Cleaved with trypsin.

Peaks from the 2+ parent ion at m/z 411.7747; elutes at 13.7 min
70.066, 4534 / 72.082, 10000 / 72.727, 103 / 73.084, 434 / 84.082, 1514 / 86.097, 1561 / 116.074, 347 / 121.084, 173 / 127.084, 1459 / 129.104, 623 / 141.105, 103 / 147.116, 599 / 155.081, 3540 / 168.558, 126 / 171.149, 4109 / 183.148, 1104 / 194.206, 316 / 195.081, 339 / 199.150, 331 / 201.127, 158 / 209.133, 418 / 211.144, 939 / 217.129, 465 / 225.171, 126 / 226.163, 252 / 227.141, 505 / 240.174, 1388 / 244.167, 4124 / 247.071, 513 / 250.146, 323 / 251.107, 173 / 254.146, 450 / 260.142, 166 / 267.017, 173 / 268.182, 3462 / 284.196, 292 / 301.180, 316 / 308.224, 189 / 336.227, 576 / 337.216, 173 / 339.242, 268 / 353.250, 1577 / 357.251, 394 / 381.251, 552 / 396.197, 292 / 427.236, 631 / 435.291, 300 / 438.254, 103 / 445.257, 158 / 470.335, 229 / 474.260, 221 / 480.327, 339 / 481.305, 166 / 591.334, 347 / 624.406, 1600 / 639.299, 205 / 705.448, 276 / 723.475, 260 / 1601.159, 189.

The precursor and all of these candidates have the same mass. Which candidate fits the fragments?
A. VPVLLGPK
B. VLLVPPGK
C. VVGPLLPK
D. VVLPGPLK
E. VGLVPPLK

C: VVGPLLPK. Matches (b and y ions) = 4 for A, 3 for B, 8 for C, 5 for D and 3 for E.

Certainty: 0.99
Annotation: 147.116 -> y1, 244.167 -> y2, 357.251 -> y3, 470.335 -> y4, 284.196 -> y5(2+), 624.406 -> y6, 723.475 -> y7, 199.150 -> b2, 129.104 -> y1-H2O, 227.141 -> y2-NH3, 339.242 -> y3-H2O, 171.149 -> a2, 127.084 -> GP-CO internal, 155.081 -> GP internal, 183.148 -> PL-CO internal, 211.144 -> PL internal, 254.146 -> VGP internal, 381.251 -> GPLL internal, 70.066 -> imm(P), 72.082 -> imm(V), 84.082 -> imm(K-NH3), 86.097 -> imm(L/I), 73.084 -> imm(V) 13C